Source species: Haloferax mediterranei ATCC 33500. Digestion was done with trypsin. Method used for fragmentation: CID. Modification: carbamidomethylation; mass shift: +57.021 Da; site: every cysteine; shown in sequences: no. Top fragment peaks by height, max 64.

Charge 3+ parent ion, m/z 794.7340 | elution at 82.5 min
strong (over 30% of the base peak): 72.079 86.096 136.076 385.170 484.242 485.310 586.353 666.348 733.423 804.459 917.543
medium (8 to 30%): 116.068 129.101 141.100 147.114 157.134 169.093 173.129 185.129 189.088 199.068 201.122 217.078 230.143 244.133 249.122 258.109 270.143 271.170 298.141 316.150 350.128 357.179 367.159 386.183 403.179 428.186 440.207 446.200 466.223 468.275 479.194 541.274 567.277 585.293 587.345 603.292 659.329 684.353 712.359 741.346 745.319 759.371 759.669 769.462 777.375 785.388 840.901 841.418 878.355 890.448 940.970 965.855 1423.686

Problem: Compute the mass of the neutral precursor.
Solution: Mass (neutral) 2381.180 Da, computed as (m/z − 1.00728) × 3.

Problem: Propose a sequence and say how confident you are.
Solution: DTVSVTVGAEGN(+0.98)GGGYLAFTPAAVK
How sure: fairly high

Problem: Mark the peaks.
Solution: Imm-V (72.079), Imm-L/I (86.096), y1-H2O (129.101), Imm-Y (136.076), y1 (147.114), int(LA-CO) (157.134), int(TV-CO) (173.129), int(LA) (185.129), a2 (189.088), b2-H2O (199.068), int(TV) (201.122), b2 (217.078), int(FT) (249.122), int(GAE) (258.109), int(TPA) (270.143), b3-H2O (298.141), b3 (316.150), int(VGAE) (357.179), b4-H2O (385.170), b4 (403.179), y5-NH3 (468.275), b5-H2O (484.242), y5 (485.310), b6-H2O (585.293), y6 (586.353), b6 (603.292), b7-H2O (684.353), y15(2+) (712.359), y7 (733.423), y8 (804.459), y18(2+) (840.901), y19(2+) (890.448), y9 (917.543), y20(2+) (940.970)

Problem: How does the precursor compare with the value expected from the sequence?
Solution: A theoretical m/z of 794.7323 puts the error at +2.1 ppm.

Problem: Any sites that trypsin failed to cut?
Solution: Zero.